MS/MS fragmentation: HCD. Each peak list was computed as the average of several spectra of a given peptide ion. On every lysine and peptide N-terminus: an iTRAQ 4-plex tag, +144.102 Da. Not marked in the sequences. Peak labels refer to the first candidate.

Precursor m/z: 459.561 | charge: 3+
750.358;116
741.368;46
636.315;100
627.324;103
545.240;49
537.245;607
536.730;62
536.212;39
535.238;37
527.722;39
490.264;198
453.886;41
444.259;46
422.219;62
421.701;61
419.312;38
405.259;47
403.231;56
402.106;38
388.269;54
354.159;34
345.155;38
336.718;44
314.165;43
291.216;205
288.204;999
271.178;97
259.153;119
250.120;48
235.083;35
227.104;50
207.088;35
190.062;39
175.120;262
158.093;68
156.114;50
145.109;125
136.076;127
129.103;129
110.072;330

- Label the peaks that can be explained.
  y1 +R at 175.120; y2 +L at 288.204; y3 +D at 403.231; y4 +S at 490.264; y5 +H at 627.324; y5 2+ at 314.165; y6 +N at 741.368; b1 +N at 259.153; b2 +Y at 422.219; b3 +D at 537.245; b4 +V at 636.315; b5 +N at 750.358; b8 2+ +HSD at 545.240; y1-NH3 at 158.093; y2-NH3 at 271.178; b8-NH3 2+ at 536.730; parent-NH3 3+ at 453.886; imm H at 110.072; imm Y at 136.076; whole tag at 145.109

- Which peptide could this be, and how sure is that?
  NYDVNHSDLR (confidence 99%)

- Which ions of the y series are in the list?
  y1, y2, y3, y4, y5 and y6.